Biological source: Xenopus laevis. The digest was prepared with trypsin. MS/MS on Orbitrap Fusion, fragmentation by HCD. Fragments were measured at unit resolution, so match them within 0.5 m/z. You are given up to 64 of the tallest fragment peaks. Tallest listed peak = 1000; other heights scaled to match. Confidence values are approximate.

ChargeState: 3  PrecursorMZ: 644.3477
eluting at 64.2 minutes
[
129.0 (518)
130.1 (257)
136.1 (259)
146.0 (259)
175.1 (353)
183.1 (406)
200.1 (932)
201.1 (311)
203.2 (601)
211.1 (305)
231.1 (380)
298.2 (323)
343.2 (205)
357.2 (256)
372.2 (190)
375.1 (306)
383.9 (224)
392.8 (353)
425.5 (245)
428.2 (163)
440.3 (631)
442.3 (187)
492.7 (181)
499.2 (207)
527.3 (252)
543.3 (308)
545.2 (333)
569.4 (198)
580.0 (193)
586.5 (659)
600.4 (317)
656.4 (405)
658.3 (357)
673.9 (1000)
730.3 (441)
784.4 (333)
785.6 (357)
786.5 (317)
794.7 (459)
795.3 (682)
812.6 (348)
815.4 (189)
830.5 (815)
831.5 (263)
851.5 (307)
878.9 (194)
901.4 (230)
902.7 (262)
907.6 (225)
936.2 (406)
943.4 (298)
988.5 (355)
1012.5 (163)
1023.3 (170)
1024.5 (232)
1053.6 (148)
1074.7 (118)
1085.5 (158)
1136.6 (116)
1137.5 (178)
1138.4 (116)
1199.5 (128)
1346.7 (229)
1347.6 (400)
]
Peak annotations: 375.1 y3+ | 545.2 y5+ | 658.3 y6+ | 830.5 y8+ | 901.4 y9+ | 988.5 y10+ | 794.7 y15++ | 851.5 y16++ | 129.0 b2+ | 343.2 b4+ | 442.3 b5+ | 812.6 b8+ | 943.4 b9+ | 580.0 b12++ | 527.3 y5-H2O+ | 1012.5 b10-H2O+ | 357.2 b7++ or y3-H2O+ | 831.5 y8+ iso1
What it could be: {"AGTIVRDVMSAGDLGIVEK": "high"}
Mods: none
Intensity explained: 28%
Bond coverage: 12 of 18
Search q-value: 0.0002
Precursor neutral mass: 1930.021 Da